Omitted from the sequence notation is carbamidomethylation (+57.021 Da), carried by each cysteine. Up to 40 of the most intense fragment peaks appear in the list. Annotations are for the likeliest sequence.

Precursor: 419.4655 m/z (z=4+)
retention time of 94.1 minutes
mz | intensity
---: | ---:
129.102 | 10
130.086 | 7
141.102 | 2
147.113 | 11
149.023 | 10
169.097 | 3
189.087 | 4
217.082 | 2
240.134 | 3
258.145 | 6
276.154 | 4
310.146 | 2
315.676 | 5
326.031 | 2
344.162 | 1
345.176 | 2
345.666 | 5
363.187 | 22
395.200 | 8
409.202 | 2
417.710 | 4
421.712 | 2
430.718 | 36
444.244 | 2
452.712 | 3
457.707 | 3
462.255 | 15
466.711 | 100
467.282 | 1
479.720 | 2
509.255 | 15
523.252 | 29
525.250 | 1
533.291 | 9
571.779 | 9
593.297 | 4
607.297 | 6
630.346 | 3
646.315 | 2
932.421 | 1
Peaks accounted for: 147.113: y1 +K; 276.154: y2 +E; 363.187: y3 +S; 462.255: y4 +V; 533.291: y5 +A; 630.346: y6 +P; 315.676: y6++; 646.315: y13++; 932.421: b10; 130.086: y1-NH3; 258.145: y2-H2O; 345.176: y3-H2O; 444.244: y4-H2O; 525.250: y10-NH3++; 129.102: a2
Shortlist:
* GVNLPGAAVDLPAVSEK with a calcium ion in place of two protons (+37.947 Da) (unlocalised)	0.90
Species: Mus musculus
Neutral mass: 1673.833 Da

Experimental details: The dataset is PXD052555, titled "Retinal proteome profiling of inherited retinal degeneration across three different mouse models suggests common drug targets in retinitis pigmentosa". Source organism: Mus musculus. Sample conditions: material: retina; genotype: wild type; health: healthy; time: postnatal day 38; setting: dark rearing to postnatal day 28, then cyclic light rearing for 9 days; sex: female. Digestion protease: trypsin. The peptide ions were fragmented by HCD; the mass spectrometer was Q Exactive.